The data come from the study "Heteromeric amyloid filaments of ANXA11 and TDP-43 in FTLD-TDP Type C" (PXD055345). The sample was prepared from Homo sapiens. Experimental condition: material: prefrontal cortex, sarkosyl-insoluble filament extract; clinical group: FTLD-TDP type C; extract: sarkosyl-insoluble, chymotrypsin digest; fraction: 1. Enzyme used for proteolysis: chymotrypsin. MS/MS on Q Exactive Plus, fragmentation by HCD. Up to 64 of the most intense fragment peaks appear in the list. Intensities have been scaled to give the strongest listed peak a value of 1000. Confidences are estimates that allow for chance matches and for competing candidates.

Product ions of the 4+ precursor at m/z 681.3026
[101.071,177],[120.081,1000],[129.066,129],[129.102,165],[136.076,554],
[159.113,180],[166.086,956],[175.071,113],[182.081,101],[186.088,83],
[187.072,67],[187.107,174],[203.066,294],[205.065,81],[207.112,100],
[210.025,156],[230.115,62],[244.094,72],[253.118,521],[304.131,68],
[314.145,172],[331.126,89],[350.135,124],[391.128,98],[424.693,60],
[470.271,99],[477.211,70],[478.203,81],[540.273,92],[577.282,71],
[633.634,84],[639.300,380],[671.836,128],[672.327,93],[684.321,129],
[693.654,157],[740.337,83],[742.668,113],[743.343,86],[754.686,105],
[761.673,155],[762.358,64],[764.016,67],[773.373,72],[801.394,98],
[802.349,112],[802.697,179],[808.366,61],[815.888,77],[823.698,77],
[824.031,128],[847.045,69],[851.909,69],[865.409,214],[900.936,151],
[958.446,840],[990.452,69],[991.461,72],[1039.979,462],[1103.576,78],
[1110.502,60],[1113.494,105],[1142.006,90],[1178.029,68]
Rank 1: VSSEERKERWEQGQADYM[Oxidation]GADSF via the M+1 peak - 90%
PTMs: oxidation on M18
Calculated monoisotopic mass: 2720.1773 Da
Bonds covered: 10 of 22
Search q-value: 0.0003
Protein match: Glycogenin-1 (GYG1, P46976)
Location: 316-338
Taxon: Homo sapiens
Neutral mass: 2721.181 Da (M+1 peak)
Identified fragments:
[101.071,177] (imm(Q)),[120.081,1000] (imm(F)),[129.066,129] (internal GA),[129.102,165] (?),[136.076,554] (imm(Y)),
[159.113,180] (a2),[166.086,956] (y1),[175.071,113] (internal SS),[182.081,101] (?),[186.088,83] (internal QG),
[187.072,67] (internal AD),[187.107,174] (b2),[203.066,294] (internal DS),[205.065,81] (internal M[Oxidation]G),[207.112,100] (?),
[210.025,156] (?),[230.115,62] (?),[244.094,72] (internal GAD),[253.118,521] (y2),[304.131,68] (?),
[314.145,172] (internal QGQ),[331.126,89] (internal GADS),[350.135,124] (y3-H2O),[391.128,98] (internal M[Oxidation]GAD),[424.693,60] (?),
[470.271,99] (?),[477.211,70] (?),[478.203,81] (?),[540.273,92] (?),[577.282,71] (b14+++),
[633.634,84] (?),[639.300,380] (b16+++),[671.836,128] (?),[672.327,93] (?),[684.321,129] (?),
[693.654,157] (b17+++),[740.337,83] (?),[742.668,113] (b18+++),[743.343,86] (?),[754.686,105] (?),
[761.673,155] (b19+++),[762.358,64] (?),[764.016,67] (?),[773.373,72] (?),[801.394,98] (b13++),
[802.349,112] (?),[802.697,179] (?),[808.366,61] (?),[815.888,77] (?),[823.698,77] (b21+++),
[824.031,128] (b21+++ isotope),[847.045,69] (?),[851.909,69] (?),[865.409,214] (b14++),[900.936,151] (b15++),
[958.446,840] (b16++),[990.452,69] (?),[991.461,72] (?),[1039.979,462] (b17++),[1103.576,78] (?),
[1110.502,60] (?),[1113.494,105] (b18++),[1142.006,90] (b19++),[1178.029,68] (?)